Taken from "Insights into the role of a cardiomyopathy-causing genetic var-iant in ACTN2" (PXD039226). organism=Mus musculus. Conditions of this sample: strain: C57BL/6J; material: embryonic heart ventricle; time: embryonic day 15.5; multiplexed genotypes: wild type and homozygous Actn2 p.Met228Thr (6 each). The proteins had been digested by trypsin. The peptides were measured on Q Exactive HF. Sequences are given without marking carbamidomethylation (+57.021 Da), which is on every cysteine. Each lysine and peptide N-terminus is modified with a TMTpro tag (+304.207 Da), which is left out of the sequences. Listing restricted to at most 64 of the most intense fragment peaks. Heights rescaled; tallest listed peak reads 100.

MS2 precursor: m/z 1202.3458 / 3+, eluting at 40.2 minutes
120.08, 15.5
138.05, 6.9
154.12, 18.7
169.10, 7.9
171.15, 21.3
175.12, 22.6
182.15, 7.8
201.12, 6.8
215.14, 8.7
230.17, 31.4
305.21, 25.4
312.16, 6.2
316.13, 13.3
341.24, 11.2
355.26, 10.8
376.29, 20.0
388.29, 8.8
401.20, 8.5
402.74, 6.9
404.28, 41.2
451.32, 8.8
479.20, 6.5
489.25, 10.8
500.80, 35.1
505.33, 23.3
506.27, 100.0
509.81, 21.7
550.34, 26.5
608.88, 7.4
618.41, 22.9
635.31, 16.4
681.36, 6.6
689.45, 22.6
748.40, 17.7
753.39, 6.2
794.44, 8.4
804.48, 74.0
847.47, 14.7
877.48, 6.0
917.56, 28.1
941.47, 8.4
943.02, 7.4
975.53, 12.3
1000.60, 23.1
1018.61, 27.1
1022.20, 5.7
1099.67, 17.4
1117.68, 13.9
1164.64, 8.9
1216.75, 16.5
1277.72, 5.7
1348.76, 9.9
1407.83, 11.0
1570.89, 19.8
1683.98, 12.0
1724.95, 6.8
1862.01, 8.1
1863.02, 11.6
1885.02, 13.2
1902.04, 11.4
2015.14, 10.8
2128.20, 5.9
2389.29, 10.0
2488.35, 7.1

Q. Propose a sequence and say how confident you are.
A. VTLADITVVCTLLW[+31.9898]LYKQVLEPSFR, probable, 90%

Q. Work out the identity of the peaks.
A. immonium F = 120.08; y1 = 175.12; int(TV) = 201.12; int(TL) = 215.14; tag ion = 305.21; a1 = 376.29; int(TLAD) = 401.20; b1 = 404.28; y4-NH3 = 489.25; b2 = 505.33; y4 = 506.27; b3 = 618.41; y5 = 635.31; b4 = 689.45; y6 = 748.40; b5 = 804.48; y7 = 847.47; b6 = 917.56; y12-NH3++ = 943.02; y8 = 975.53; b7-H2O = 1000.60; b7 = 1018.61; b8-H2O = 1099.67; b8 = 1117.68; b9 = 1216.75; y9 = 1407.83; y10 = 1570.89; y11 = 1683.98; y12-NH3 = 1885.02; y12 = 1902.04; y13 = 2015.14; y14 = 2128.20; y16 = 2389.29; y17 = 2488.35

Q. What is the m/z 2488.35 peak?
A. m/z 2488.35 is y17: the last 17 residues (VCTLLWLYKQVLEPSFR), charge 1+.

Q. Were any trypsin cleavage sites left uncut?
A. 1 missed: after K17.